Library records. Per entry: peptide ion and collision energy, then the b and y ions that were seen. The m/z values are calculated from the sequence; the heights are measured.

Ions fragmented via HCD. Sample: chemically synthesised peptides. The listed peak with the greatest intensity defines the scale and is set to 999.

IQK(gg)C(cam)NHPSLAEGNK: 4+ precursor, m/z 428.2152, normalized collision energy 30
147.113 330 y1+
242.150 470 b2+
259.632 90 y5++
261.156 230 y2+
318.177 839 y3+
408.217 390 y8++
447.220 999 y4+
448.214 300 b6++
484.288 60 b3+
490.237 50 y12+++
518.257 679 y5+
540.256 500 b8++
596.798 170 b9++
613.783 160 y11++
631.341 120 y6+
632.317 110 b10++
718.373 130 y7+
815.426 210 y8+
895.420 160 b6+

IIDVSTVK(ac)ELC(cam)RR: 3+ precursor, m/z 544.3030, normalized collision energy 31
175.119 10 y1+
227.175 40 b2+
342.202 20 b3+
552.303 20 y8++
595.819 120 y9++
645.353 190 y10++
702.867 999 y11++
759.409 270 y12++

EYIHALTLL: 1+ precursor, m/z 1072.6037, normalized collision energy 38
293.113 739 b2+
406.197 90 b3+
543.256 999 b4+
614.293 859 b5+
667.414 40 y6+
727.377 160 b6+
828.425 30 b7+

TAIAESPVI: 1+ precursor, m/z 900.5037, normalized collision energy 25
173.092 60 b2+
231.170 30 y2+
286.176 200 b3+
328.223 999 y3+
357.213 140 b4+
415.255 869 y4+
486.256 230 b5+
544.298 80 y5+
573.288 689 b6+
615.335 100 y6+
670.341 110 b7+
728.419 90 y7+
769.409 350 b8+

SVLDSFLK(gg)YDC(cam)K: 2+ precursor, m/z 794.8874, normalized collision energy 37
147.113 210 y1+
187.108 909 b2+
300.192 90 b3+
307.143 999 y2+
415.219 80 b4+
422.170 420 y3+
585.234 939 y4+
645.295 40 y9++
649.319 40 b6+
827.372 859 y5+
940.456 559 y6+
1087.524 230 y7+
1174.556 340 y8+
1289.583 260 y9+
1402.667 160 y10+

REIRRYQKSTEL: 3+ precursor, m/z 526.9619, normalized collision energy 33
132.102 666 y1+
286.151 333 b2+
647.367 999 y10++
724.392 666 b11++

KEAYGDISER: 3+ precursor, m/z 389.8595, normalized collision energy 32
175.119 290 y1+
196.100 20 y3++
252.642 10 y4++
258.145 50 b2+
304.162 140 y2+
329.182 90 b3+
391.194 999 y3+
492.245 70 b4+
504.278 160 y4+
549.267 60 b5+
619.305 40 y5+
664.294 320 b6+
676.326 30 y6+

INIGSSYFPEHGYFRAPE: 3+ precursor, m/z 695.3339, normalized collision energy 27
148.060 100 y1+
228.134 839 b2+
245.113 110 y2+
341.218 80 b3+
398.240 20 b4+
472.251 20 y4+
488.735 50 y8++
601.783 250 y10++
619.320 40 y5+
623.299 10 b11++
675.317 170 y11++
756.849 100 y12++
782.383 30 y6+
800.365 190 y13++
806.875 10 b14++
839.405 100 y7+
843.881 290 y14++
872.392 999 y15++
920.444 30 b16++
928.934 480 y16++
968.971 30 b17++
976.464 40 y8+
985.955 200 y17++
1105.506 10 y9+
1202.559 130 y10+
1349.627 20 y11+

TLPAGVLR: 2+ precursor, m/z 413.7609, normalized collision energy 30
175.119 60 y1+
215.139 120 b2+
288.203 20 y2+
306.695 929 y6++
387.271 10 y3+
444.293 390 y4+
515.330 509 y5+
612.383 999 y6+

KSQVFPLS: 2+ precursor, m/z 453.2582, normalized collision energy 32
106.050 200 y1+
216.134 10 b2+
219.134 30 y2+
295.668 70 b5++
316.187 110 y3+
344.193 60 b3+
443.261 370 b4+
463.255 30 y4+
590.330 999 b5+
687.382 50 b6+
800.466 60 b7+

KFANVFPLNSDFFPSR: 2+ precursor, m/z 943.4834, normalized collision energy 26
359.204 143 y3+
560.319 357 b5+
653.341 285 y5+
707.388 428 b6+
969.442 71 y8+
1179.579 999 y10+
1233.626 143 b11+
1326.648 571 y11+
1425.716 71 y12+

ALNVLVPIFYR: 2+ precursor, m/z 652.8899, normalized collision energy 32
175.119 50 y1+
185.128 150 b2+
299.171 430 b3+
338.182 20 y2+
348.197 20 y5++
398.240 230 b4+
485.251 30 y3+
511.324 70 b5+
598.335 10 y4+
610.392 30 b6+
695.388 999 y5+
794.456 599 y6+
907.540 829 y7+
1006.608 170 y8+
1120.651 170 y9+